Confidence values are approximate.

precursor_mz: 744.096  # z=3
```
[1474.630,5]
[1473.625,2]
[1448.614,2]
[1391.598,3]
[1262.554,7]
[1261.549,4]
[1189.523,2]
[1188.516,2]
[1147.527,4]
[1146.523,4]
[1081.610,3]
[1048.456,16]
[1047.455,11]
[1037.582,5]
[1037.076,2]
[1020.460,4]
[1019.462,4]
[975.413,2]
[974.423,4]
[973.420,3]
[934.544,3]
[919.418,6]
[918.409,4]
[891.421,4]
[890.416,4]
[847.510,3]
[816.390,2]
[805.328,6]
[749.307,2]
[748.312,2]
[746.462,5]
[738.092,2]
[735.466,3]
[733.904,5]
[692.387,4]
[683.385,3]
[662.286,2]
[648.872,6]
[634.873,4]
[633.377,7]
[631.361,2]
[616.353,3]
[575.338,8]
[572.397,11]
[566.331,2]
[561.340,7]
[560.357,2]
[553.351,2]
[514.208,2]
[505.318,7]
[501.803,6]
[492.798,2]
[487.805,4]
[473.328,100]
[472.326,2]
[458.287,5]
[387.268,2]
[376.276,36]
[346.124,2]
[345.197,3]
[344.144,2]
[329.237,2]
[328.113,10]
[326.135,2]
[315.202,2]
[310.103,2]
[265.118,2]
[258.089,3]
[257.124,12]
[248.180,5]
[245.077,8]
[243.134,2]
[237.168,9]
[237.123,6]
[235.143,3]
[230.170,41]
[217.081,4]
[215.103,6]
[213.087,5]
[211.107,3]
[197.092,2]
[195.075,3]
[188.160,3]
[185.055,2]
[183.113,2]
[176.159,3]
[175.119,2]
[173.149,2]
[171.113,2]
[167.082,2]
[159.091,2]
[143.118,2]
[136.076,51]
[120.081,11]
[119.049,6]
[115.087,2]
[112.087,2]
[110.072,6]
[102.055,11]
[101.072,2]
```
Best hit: [+229.1629]-DK[+229.1629]VNSFFSTLQEK[+229.1629]
Assignment confidence: 99%
Other contenders: none
PTMs: a TMT 6/10/11-plex tag on the N-terminus, a TMT 6/10/11-plex tag on K2 and a TMT 6/10/11-plex tag on K13
Formula: C93[13C]12H167N20[15N]3O29
Calculated mass: 2229.2614 Da
Backbone bonds with an ion: 10 of 12
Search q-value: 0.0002
Protein match: Apolipoprotein A-IV (APOA4, E2RE76)
Residues: 343-355
Fragment annotation: 101.072 (Imm-Q), 102.055 (Imm-E), 120.081 (Imm-F), 230.170 (whole tag), 345.197 (b1), 376.276 (y1), 458.287 (b4++), 492.798 (b5-H2O++), 501.803 (b5++), 505.318 (y2), 566.331 (b6-H2O++), 575.338 (b6++), 616.353 (y3-NH3), 633.377 (y3), 648.872 (b7++), 683.385 (b8-H2O++), 692.387 (b8++), 733.904 (b9-H2O++), 738.092 (prec-H2O+++), 746.462 (y4), 847.510 (y5), 934.544 (y6), 1081.610 (y7)

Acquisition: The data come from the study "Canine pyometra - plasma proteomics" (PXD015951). The sample material stems from Canis lupus familiaris. Experimental condition: material: blood plasma. Protein cleavage by trypsin. The measurements were made on Q Exactive Plus.